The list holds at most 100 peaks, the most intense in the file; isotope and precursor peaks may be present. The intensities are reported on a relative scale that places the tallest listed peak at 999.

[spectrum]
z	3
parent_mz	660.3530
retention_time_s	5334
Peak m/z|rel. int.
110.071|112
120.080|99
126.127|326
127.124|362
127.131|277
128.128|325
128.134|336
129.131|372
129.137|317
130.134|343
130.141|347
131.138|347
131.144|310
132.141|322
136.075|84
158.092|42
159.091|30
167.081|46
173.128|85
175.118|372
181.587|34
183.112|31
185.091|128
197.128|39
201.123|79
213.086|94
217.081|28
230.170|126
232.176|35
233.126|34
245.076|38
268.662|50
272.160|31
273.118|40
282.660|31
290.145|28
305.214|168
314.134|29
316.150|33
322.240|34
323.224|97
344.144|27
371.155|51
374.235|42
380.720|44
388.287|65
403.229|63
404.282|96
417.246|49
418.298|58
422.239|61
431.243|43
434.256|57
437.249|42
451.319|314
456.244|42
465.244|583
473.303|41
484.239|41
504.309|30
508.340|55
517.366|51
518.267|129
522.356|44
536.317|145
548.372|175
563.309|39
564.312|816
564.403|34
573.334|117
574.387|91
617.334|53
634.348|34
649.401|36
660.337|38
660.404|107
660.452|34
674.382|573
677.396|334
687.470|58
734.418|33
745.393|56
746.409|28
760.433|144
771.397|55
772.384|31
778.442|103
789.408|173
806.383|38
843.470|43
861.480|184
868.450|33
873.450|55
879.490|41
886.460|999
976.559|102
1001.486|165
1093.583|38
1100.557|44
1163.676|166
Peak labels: 175.118 is y1 +R, 290.145 is y2 +D, 403.229 is y3 +I, 573.334 is y5 +GI, 674.382 is y6 +T, 789.408 is y7 +D, 886.460 is y8 +P, 1001.486 is y9 +D, 1100.557 is y10 +V, 465.244 is b1 +[TMTpro]-C[Carbamidomethyl], 564.312 is b2 +V, 677.396 is b3 +L, 778.442 is b4 +T, 879.490 is b5 +T, 1093.583 is b7 +VD, 158.092 is y1-NH3, 273.118 is y2-NH3, 771.397 is y7-H2O, 772.384 is y7-NH3, 868.450 is y8-H2O, 760.433 is b4-H2O, 861.480 is b5-H2O, 437.249 is a1, 536.317 is a2, 649.401 is a3, 173.128 is int. TV-CO, 183.112 is int. TV-H2O, 185.091 is int. DP-CO, 201.123 is int. TV, 213.086 is int. DP, 217.081 is int. DT, 272.160 is int. TGI, 314.134 is int. PDT, 316.150 is int. TVD, 371.155 is int. PDTG, 484.239 is int. PDTGI, 305.214 is tag ion, 126.127 is reporter ion, 127.124 is reporter ion, 127.131 is reporter ion, 128.128 is reporter ion, 128.134 is reporter ion, 129.131 is reporter ion, 129.137 is reporter ion, 130.134 is reporter ion, 130.141 is reporter ion, 131.138 is reporter ion, 131.144 is reporter ion, 132.141 is reporter ion
Interpretation: [TMTpro]-C[Carbamidomethyl]VLTTVDPDTGIIDR
Confidence in the match: 0.99
Modifications: a TMTpro tag on the N-terminus and carbamidomethylation on C1; Monoisotopic mass: 1978.0366 Da; Error: +0.3 ppm; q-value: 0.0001; Source protein: Mitochondrial amidoxime reducing component 2 (Mtarc2, Q922Q1); Stretches of unproven order: G11-I12

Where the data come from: The sample under study is from Mus musculus. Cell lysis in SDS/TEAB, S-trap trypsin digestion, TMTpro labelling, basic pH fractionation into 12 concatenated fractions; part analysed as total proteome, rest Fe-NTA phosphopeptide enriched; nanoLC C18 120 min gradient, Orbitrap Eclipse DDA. Experimental condition: material: chondrocytes; extract: total protein (unenriched); fraction: 10. The protein sample was treated with trypsin for digestion.